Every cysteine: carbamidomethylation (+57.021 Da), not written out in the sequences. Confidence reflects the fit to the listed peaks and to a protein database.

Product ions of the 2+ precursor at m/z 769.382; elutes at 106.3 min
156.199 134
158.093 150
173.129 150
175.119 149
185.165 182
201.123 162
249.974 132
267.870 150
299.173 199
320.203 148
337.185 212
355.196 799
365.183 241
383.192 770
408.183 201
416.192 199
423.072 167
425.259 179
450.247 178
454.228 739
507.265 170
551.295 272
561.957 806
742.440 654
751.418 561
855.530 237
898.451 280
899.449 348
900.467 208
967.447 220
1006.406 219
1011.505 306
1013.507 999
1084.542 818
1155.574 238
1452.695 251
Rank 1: (pyro)-QASLAADFSITQFR (highly likely)
Modified residues: cyclisation to pyroglutamate on the N-terminus
Molecular formula: C69H104N18O22
Calculated mass: 1536.7573 Da
Organism: Homo sapiens
Observed mass: 1536.749 Da
Order taken from the database: Q1-L4, D7-F8, S9-I10, Q12-F13
Identified fragments: [(175.119, "y1"), (450.247, "y3"), (551.295, "y4"), (751.418, "y6"), (1013.507, "y8"), (1084.542, "y9"), (1155.574, "y10"), (383.192, "b4"), (454.228, "b5"), (158.093, "y1-NH3"), (365.183, "b4-H2O"), (355.196, "a4"), (173.129, "internal-SL-CO"), (201.123, "internal-SL")]

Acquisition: The sample originates from Homo sapiens. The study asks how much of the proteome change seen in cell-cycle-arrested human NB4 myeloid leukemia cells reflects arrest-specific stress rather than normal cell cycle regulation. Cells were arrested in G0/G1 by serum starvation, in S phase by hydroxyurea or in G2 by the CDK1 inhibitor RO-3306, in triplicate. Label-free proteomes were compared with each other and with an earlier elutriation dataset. Sample details: strain: NB4; material: cells; medium: RPMI-1640; method: label-free nanoLC-MS/MS, Q Exactive, Top10 HCD. The enzyme used for digestion was trypsin. Fragmentation | HCD.